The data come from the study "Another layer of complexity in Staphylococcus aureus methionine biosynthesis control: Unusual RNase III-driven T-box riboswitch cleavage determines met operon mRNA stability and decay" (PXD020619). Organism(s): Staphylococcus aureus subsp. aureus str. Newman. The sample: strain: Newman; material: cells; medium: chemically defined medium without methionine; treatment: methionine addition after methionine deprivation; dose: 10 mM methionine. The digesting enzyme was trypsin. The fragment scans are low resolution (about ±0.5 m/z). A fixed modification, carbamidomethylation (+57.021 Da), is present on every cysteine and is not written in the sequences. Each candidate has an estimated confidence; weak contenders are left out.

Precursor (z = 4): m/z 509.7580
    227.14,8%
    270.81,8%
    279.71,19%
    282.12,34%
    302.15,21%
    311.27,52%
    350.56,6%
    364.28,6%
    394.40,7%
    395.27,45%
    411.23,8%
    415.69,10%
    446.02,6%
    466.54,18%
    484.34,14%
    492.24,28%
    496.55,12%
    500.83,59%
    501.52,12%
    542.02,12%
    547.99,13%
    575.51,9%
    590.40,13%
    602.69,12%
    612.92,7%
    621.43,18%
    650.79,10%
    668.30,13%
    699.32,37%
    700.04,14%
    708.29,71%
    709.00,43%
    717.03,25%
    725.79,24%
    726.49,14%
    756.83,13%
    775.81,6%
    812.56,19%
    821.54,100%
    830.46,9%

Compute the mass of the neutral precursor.
M = (m/z − 1.00728) × 4 = 2035.003 Da.

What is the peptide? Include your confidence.
QATWVDLTHTFDPEIPR(+10.01)
How sure: firm, 99%

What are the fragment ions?
282.12 y2 | 395.27 y3 | 621.43 y5 | 311.27 y5²⁺ | 668.30 y11²⁺ | 446.02 y11³⁺ | 725.79 y12²⁺ | 775.81 y13²⁺ | 650.79 b11²⁺ | 708.29 b12²⁺ | 756.83 b13²⁺ | 821.54 b14²⁺ | 717.03 y12-H2O²⁺ | 699.32 b12-H2O²⁺ | 812.56 b14-H2O²⁺

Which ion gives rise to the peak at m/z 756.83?
That's b13²⁺ at m/z 756.83, in other words the first 13 residues (QATWVDLTHTFDP), charge 2+.

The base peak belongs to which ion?
The ion at m/z 821.54 is b14²⁺, corresponding to the first 14 residues (QATWVDLTHTFDPE), charge 2+.